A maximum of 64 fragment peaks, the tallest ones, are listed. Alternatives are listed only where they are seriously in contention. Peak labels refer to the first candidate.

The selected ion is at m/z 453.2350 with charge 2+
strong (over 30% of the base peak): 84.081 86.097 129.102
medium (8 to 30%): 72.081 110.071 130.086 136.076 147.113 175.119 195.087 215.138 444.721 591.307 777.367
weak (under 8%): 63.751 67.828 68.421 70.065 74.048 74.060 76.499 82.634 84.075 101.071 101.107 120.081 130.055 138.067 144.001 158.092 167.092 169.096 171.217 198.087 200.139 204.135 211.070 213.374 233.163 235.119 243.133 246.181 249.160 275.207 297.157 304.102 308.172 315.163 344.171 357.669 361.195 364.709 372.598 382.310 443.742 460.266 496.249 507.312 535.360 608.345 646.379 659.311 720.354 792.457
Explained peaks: 72.08 [immonium V] | 84.08 [immonium K-NH3] | 101.11 [a1] | 158.09 [y1-NH3] | 169.10 [b2-NH3] | 175.12 [y1] | 297.16 [b3-H2O] | 315.16 [b3] | 344.17 [y2-NH3] | 357.67 [b6-NH3^2+] | 361.20 [y2] | 444.72 [prec-NH3^2+] | 460.27 [y3] | 591.31 [y4] | 720.35 [y5] | 777.37 [y6]
Match: KGEMVWR [secure]
Mods: none
Calculated mass: 904.4589 Da
Bond coverage: 6 of 6
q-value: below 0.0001

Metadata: Species sampled: Maribacter sp. MAR_2009_72. Sample details: strain: MAR_2009_72 (DSM 29384); material: cells; medium: HaHa_100V with 0.3 g/L casamino acids; treatment: galactose; dose: 2 g/L; time: harvest at OD600 0.25. The digesting enzyme was trypsin. Data were collected with HCD fragmentation on Q Exactive HF.